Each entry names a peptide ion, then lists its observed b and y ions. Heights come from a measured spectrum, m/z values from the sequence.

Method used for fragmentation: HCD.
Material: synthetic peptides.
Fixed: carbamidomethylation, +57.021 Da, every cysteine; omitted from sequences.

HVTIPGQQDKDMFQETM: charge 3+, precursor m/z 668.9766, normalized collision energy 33
150.058 69 y1
237.135 100 b2
251.106 88 y2
338.182 39 b3
451.266 93 b4
605.341 11 b6
610.307 40 b11^2
675.827 35 b12^2
733.399 14 b7
749.361 16 b13^2
813.391 9 b14^2
861.458 11 b8
877.912 8 b15^2
976.485 8 b9

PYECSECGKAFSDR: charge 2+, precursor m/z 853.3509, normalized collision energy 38
175.119 100 y1
261.123 100 b2
290.146 10 y2
377.178 29 y3
390.166 59 b3
470.719 9 y8^2
524.246 38 y4
550.197 14 b4
578.756 6 y10^2
595.283 61 y5
658.772 10 y11^2
723.378 9 y6
766.271 6 b6
766.295 6 b13^2
780.400 55 y7
804.825 4 y13^2
940.431 65 y8
1069.473 36 y9
1156.505 55 y10
1316.536 59 y11
1445.578 42 y12
1608.642 15 y13

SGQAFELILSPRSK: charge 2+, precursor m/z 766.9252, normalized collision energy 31
145.061 8 b2
147.113 6 y1
234.145 3 y2
273.119 49 b3
344.156 44 b4
390.246 1 y3
457.295 1 y8^2
487.299 50 y4
491.225 16 b5
521.816 2 y9^2
574.331 95 y5
595.351 9 y10^2
620.267 19 b6
630.869 11 y11^2
687.415 100 y6
694.898 6 y12^2
723.409 4 y13^2
733.352 27 b7
800.499 74 y7
846.436 14 b8
913.583 61 y8
959.520 5 b9
1042.625 61 y9
1046.552 2 b10
1189.694 48 y10
1260.731 27 y11
1299.706 2 b12

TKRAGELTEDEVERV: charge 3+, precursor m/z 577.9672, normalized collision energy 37
118.086 3 y1
230.150 2 b2
251.653 1 y4^2
257.658 1 b5^2
274.187 24 y2
322.180 13 b6^2
378.722 24 b7^2
386.251 7 b3
403.230 56 y3
429.246 11 b8^2
457.288 2 b4
493.767 5 b9^2
502.298 59 y4
514.310 6 b5
551.280 9 b10^2
615.802 2 b11^2
631.341 58 y5
643.352 80 b6
746.368 100 y6
751.876 5 y13^2
756.436 31 b7
815.923 3 y14^2
875.411 59 y7
976.458 29 y8
986.527 5 b9
1089.542 3 y9
1101.553 7 b10
1230.596 2 b11

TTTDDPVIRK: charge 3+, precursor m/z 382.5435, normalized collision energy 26
147.113 6 y1
203.103 25 b2
208.653 2 y3^2
303.214 7 y2
306.713 100 y5^2
364.227 21 y6^2
416.298 50 y3
419.177 1 b4
421.740 10 y7^2
472.264 53 y8^2
515.366 23 y4
522.788 22 y9^2
534.204 6 b5
612.419 69 y5
631.257 2 b6
727.446 22 y6
842.473 15 y7
943.521 2 y8

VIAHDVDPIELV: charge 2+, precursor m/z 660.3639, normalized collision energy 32
118.086 13 y1
213.160 5 b2
231.170 35 y2
375.693 9 b7^2
421.256 8 b4
424.219 21 b8^2
536.283 18 b5
545.282 7 b10^2
635.351 17 b6
750.378 100 b7
847.431 38 b8
960.515 39 b9
1089.557 72 b10

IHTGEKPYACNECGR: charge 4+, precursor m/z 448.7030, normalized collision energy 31
175.119 22 y1
196.589 3 y3^2
232.140 93 y2
251.150 80 b2
333.175 1 b9^3
352.198 12 b3
382.208 3 b7^2
392.171 100 y3
409.219 2 b4
463.740 17 b8^2
499.259 25 b9^2
521.214 19 y4
538.262 9 b5
579.274 9 b10^2
635.257 9 y5
666.357 5 b6
700.817 3 b12^2
997.510 2 b9

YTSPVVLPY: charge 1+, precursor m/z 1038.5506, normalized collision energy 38
182.081 3 y1
265.118 11 b2
279.134 100 y2
352.150 13 b3
392.218 9 y3
449.203 10 b4
491.286 1 y4
548.271 11 b5
647.340 2 b6
687.408 1 y6
760.424 1 b7

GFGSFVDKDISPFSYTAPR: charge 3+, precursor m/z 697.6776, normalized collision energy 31
175.119 10 y1
205.097 20 b2
262.119 8 b3
272.172 9 y2
343.209 18 y3
349.151 8 b4
444.257 47 y4
469.740 63 y8^2
477.222 5 b9^2
496.219 4 b5
513.256 11 y9^2
577.280 8 b11^2
595.287 4 b6
607.320 39 y5
625.806 6 b12^2
691.359 9 y12^2
694.352 100 y6
748.873 9 y13^2
798.407 10 y14^2
841.420 39 y7
871.941 5 y15^2
915.457 5 y16^2
938.473 71 y8
943.968 19 y17^2
953.436 18 b9
1025.505 24 y9
1066.520 16 b10
1138.589 6 y10
1153.552 26 b11
1253.616 7 y11